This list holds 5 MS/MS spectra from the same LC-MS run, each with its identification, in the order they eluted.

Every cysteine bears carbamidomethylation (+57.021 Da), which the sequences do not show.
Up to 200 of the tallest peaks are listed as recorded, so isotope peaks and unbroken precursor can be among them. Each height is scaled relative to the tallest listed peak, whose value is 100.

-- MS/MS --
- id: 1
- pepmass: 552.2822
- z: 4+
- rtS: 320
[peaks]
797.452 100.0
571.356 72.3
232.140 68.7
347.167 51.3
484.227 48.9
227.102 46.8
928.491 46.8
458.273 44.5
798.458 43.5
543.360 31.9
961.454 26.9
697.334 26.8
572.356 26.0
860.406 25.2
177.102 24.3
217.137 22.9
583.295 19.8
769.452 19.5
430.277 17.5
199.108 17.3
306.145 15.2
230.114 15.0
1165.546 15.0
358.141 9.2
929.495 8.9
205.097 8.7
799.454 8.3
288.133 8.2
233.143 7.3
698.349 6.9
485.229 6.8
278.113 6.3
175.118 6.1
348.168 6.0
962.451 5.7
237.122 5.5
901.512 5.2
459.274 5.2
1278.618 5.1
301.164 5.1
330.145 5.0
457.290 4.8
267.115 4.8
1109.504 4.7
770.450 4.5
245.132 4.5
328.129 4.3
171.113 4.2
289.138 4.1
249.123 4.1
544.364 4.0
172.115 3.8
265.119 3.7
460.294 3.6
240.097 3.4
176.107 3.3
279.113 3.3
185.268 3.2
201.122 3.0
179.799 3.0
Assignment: RSTILPEMIGFTYNVHN(deam)GR
Probability correct: 0.99
Monoisotopic mass: 2205.1001 Da
Explained intensity: 93%
Cleavages seen: 13 of 18
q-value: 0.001
Ion assignments: int IG at 171.113 | y1 at 175.118 | int GF-CO at 177.102 | int PE-CO at 199.108 | int GF at 205.097 | int MI-CO at 217.137 | int PE at 227.102 | y2 at 232.140 | y2 isotope at 233.143 | int TY-CO at 237.122 | int MI at 245.132 | int FT at 249.123 | int TY at 265.119 | int YN at 278.113 | int GFT-H2O at 288.133 | int GFT at 306.145 | y3-NH3 at 330.145 | y3 at 347.167 | y3 isotope at 348.168 | int PEM at 358.141 | a4 at 430.277 | b4 at 458.273 | b4 isotope at 459.274 | y4 at 484.227 | y4 isotope at 485.229 | a5 at 543.360 | a5 isotope at 544.364 | b5 at 571.356 | b5 isotope at 572.356 | y5 at 583.295 | y6 at 697.334 | y6 isotope at 698.349 | a7 at 769.452 | a7 isotope at 770.450 | b7 at 797.452 | b7 isotope at 798.458 | b7 2nd isotope at 799.454 | y7 at 860.406 | b8 at 928.491 | b8 isotope at 929.495 | y8 at 961.454 | y8 isotope at 962.451 | y10 at 1165.546 | y11 at 1278.618

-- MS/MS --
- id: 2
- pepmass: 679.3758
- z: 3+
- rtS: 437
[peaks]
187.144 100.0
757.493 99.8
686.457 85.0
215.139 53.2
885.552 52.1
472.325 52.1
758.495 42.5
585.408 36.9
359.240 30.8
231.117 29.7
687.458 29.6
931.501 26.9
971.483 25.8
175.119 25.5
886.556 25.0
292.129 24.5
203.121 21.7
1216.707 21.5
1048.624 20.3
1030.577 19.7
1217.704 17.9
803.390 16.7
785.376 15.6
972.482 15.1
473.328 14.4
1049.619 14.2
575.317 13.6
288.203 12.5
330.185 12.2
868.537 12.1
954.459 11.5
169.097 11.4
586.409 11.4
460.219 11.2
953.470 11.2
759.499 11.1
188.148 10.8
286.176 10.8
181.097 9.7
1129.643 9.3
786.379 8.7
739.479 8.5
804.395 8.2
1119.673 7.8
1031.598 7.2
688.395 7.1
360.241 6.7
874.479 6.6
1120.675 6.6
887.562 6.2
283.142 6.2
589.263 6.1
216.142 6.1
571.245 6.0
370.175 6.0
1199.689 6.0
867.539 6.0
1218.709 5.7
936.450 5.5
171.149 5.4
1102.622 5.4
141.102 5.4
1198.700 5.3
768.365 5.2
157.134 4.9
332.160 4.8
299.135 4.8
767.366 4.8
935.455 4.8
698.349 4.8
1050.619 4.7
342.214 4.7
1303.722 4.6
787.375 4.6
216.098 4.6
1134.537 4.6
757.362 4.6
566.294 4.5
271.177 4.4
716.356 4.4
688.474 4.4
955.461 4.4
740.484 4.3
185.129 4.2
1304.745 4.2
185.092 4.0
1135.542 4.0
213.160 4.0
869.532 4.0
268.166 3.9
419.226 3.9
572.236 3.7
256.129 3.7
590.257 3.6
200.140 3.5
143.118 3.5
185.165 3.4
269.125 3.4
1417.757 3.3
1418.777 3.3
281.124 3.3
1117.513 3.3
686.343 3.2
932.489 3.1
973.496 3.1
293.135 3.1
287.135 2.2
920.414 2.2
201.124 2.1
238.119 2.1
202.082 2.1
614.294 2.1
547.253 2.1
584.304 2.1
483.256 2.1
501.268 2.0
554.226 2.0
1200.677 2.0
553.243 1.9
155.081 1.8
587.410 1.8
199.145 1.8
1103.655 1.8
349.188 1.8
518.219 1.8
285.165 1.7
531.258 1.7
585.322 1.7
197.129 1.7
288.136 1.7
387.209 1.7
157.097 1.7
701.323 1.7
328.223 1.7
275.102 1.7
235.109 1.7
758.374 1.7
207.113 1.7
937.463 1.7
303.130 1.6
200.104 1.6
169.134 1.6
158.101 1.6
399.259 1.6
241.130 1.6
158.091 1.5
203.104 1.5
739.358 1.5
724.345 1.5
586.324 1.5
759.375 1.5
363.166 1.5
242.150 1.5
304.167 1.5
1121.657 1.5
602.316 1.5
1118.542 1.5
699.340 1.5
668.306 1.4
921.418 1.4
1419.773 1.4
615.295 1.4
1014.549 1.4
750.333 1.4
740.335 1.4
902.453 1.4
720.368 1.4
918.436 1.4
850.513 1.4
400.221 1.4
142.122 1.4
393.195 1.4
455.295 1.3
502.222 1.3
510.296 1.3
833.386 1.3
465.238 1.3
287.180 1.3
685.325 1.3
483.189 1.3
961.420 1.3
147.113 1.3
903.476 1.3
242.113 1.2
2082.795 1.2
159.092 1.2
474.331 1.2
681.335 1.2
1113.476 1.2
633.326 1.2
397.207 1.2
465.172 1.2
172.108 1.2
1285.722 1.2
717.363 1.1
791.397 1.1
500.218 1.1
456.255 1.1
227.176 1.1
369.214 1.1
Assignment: TLAGGTTQSPAYQATLLALR isolated at M+3
Probability correct: 0.99
Monoisotopic mass: 2032.0953 Da
Explained intensity: 65%
Cleavages seen: 15 of 19
Ion assignments: int PA-CO at 141.102 | int SP-CO at 157.097 | int LA-CO at 157.134 | y1-NH3 at 158.091 | int PA at 169.097 | int QA-CO at 172.108 | y1 at 175.119 | int SP at 185.092 | int LA at 185.129 | a2 at 187.144 | a2 isotope at 188.148 | b2-H2O at 197.129 | int QA at 200.104 | int TT at 203.104 | int AY-CO at 207.113 | b2 at 215.139 | int QS at 216.098 | b2 isotope at 216.142 | int LL at 227.176 | int AY at 235.109 | int SPA-H2O at 238.119 | int LAG at 242.150 | int SPA at 256.129 | b3-H2O at 268.166 | y2-NH3 at 271.177 | b3 at 286.176 | int AGGT at 287.135 | b3 isotope at 287.180 | y2 at 288.203 | int YQ at 292.129 | int YQ isotope at 293.135 | int TLL at 328.223 | int PAY at 332.160 | y3-NH3 at 342.214 | y3 at 359.240 | y3 isotope at 360.241 | int AYQ at 363.166 | int ATLL at 399.259 | b5 at 400.221 | y4-NH3 at 455.295 | int PAYQ at 460.219 | y4 at 472.325 | y4 isotope at 473.328 | y4 2nd isotope at 474.331 | b6-H2O at 483.256 | b6 at 501.268 | int PAYQA at 531.258 | b7-H2O at 584.304 | y5 at 585.408 | y5 isotope at 586.409 | y5 2nd isotope at 587.410 | b7 at 602.316 | y6 at 686.457 | y6 isotope at 687.458 | y7-H2O at 739.479 | y7-H2O isotope at 740.484 | y7 at 757.493 | y7 isotope at 758.495 | y7 2nd isotope at 759.499 | y8-H2O at 867.539 | y8-H2O isotope at 868.537 | y8-H2O 2nd isotope at 869.532 | y17++ at 874.479 | y8 at 885.552 | y8 isotope at 886.556 | y8 2nd isotope at 887.562 | y9-NH3 at 1031.598 | y9 at 1048.624 | y9 isotope at 1049.619 | y9 2nd isotope at 1050.619 | y10-NH3 at 1102.622 | y11-H2O at 1198.700 | y11-NH3 at 1199.689 | y11-NH3 isotope at 1200.677 | y11 at 1216.707 | y11 isotope at 1217.704 | y11 2nd isotope at 1218.709 | y12-H2O at 1285.722

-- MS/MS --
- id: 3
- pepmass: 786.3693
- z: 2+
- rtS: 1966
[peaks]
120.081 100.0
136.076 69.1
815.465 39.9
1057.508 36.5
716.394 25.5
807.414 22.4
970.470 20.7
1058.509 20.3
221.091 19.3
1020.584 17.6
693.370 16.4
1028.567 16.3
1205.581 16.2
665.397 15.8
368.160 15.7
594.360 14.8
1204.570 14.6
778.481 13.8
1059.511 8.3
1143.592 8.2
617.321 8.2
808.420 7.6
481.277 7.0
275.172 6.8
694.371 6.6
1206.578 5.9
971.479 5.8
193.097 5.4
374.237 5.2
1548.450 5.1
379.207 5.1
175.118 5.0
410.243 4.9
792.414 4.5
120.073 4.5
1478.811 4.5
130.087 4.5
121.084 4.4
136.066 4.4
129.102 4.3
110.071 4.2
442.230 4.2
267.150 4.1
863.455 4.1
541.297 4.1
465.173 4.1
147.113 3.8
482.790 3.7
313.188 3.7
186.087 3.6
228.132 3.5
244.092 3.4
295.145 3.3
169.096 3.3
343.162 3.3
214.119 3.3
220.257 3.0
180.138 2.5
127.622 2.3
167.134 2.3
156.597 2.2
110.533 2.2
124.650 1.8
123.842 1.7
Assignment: YGFFSYNGASVGFR
Probability correct: 0.99
Monoisotopic mass: 1570.7205 Da
Explained intensity: 59%
Cleavages seen: 8 of 13
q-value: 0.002
Ion assignments: imm F at 120.081 | imm F isotope at 121.084 | imm Y at 136.076 | y1 at 175.118 | a2 at 193.097 | b2 at 221.091 | int FF-CO at 267.150 | int FF at 295.145 | b3 at 368.160 | y3 at 379.207 | y7 at 693.370 | y7 isotope at 694.371 | y8 at 807.414 | y8 isotope at 808.420 | y9 at 970.470 | y9 isotope at 971.479 | y10 at 1057.508 | y10 isotope at 1058.509 | y10 2nd isotope at 1059.511 | y11 at 1204.570 | y11 isotope at 1205.581 | y11 2nd isotope at 1206.578

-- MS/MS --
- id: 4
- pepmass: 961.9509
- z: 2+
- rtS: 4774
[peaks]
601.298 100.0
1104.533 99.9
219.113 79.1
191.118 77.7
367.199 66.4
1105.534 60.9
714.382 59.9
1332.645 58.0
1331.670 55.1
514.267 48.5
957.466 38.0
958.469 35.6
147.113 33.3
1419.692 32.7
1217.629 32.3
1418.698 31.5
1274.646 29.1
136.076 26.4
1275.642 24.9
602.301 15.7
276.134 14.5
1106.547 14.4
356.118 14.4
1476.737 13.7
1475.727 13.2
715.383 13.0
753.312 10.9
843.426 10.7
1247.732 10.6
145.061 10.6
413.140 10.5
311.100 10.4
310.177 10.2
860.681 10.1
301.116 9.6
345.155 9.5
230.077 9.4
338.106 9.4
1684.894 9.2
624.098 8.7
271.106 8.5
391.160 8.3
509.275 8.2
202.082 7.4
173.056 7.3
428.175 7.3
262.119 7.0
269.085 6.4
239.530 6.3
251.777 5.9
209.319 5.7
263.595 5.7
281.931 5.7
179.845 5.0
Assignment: FAGN(deam)GGSGGLFNELSFGYK
Probability correct: 0.90
Monoisotopic mass: 1921.8846 Da
Explained intensity: 83%
Cleavages seen: 17 of 18
Ion assignments: imm Y at 136.076 | int GS at 145.061 | y1 at 147.113 | int GN(deam) at 173.056 | a2 at 191.118 | int GGS at 202.082 | b2 at 219.113 | int GN(deam)G at 230.077 | int FN at 262.119 | b3 at 276.134 | int AGN(deam)G at 301.116 | y2 at 310.177 | y3 at 367.199 | b4 at 391.160 | y4 at 514.267 | y5 at 601.298 | y5 isotope at 602.301 | y6 at 714.382 | y6 isotope at 715.383 | y7 at 843.426 | y8 at 957.466 | y8 isotope at 958.469 | y9 at 1104.533 | y9 isotope at 1105.534 | y9 2nd isotope at 1106.547 | y10 at 1217.629 | y11 at 1274.646 | y11 isotope at 1275.642 | y12 at 1331.670 | y13 at 1418.698 | y13 isotope at 1419.692 | y14 at 1475.727 | y14 isotope at 1476.737

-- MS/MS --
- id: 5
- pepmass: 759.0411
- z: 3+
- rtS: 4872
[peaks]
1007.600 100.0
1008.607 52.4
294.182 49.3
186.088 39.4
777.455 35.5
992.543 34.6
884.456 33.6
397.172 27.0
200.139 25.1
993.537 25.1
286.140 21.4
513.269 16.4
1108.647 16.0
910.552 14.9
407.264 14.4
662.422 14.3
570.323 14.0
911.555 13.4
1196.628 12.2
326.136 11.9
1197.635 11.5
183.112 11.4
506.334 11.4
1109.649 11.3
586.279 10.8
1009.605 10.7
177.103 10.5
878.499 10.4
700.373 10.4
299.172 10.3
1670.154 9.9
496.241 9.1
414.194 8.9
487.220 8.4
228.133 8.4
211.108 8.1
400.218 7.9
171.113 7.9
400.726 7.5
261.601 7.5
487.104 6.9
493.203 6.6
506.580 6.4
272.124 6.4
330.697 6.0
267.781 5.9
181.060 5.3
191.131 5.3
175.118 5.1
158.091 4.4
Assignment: QVDAVMSNSFGFGGTN(deam)GVVIFK
Probability correct: 0.99
Monoisotopic mass: 2274.0991 Da
Explained intensity: 47%
Cleavages seen: 12 of 21
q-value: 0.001
Ion assignments: int AV at 171.113 | a2 at 200.139 | b2-NH3 at 211.108 | b2 at 228.133 | int N(deam)GV at 272.124 | int VDA at 286.140 | y2 at 294.182 | b3-NH3 at 326.136 | b4-NH3 at 397.172 | y3 at 407.264 | b4 at 414.194 | b5-NH3 at 496.241 | y4 at 506.334 | b5 at 513.269 | y11++ at 570.323 | y6 at 662.422 | y7 at 777.455 | y8 at 878.499 | y10 at 992.543 | y10 isotope at 993.537 | y12 at 1196.628 | y12 isotope at 1197.635

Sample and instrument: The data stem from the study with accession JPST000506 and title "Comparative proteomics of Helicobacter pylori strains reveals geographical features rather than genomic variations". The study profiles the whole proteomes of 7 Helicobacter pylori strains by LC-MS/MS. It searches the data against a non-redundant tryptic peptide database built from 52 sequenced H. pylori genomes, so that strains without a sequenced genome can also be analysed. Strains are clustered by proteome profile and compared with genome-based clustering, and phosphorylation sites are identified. The sample: organism: Helicobacter pylori. Protease used: trypsin.